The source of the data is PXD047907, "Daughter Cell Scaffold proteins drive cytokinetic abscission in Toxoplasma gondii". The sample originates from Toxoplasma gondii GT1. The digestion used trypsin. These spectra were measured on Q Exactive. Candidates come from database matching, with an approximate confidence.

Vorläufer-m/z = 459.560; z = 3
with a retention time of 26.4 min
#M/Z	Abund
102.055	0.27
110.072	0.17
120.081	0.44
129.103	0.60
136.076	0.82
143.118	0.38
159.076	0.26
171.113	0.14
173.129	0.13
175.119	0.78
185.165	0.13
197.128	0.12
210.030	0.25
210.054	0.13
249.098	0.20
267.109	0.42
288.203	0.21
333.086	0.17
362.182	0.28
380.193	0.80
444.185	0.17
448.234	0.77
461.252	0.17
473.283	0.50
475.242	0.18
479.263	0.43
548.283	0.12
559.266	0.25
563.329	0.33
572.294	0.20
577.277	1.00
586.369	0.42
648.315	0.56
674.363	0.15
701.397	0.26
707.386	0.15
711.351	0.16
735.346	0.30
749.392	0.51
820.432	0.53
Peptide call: EHLVYSAEC[Carbamidomethyl]LR, probability 0.99
Modified residues: carbamidomethylation on C9; Molecular formula: C59H93N17O19S; Calculated monoisotopic mass: 1375.6554 Da; Backbone bonds with an ion: 9 of 10; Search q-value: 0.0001; Protein: Putative peptidase M16, alpha subunit (TGGT1_202680, A0A125YN38); Residues: 210-220; Order not shown by the fragments: E1-H2
Marked peaks:
y1	175.119
y2	288.203
y3	448.234
y4	577.277
y5	648.315
y6	735.346
b2	267.109
b3	380.193
b4	479.263
y4-H2O	559.266
b2-H2O	249.098
b3-H2O	362.182
b4-H2O	461.252
b6-H2O	711.351
a1	102.055
int(SA)	159.076
imm. H	110.072
imm. Y	136.076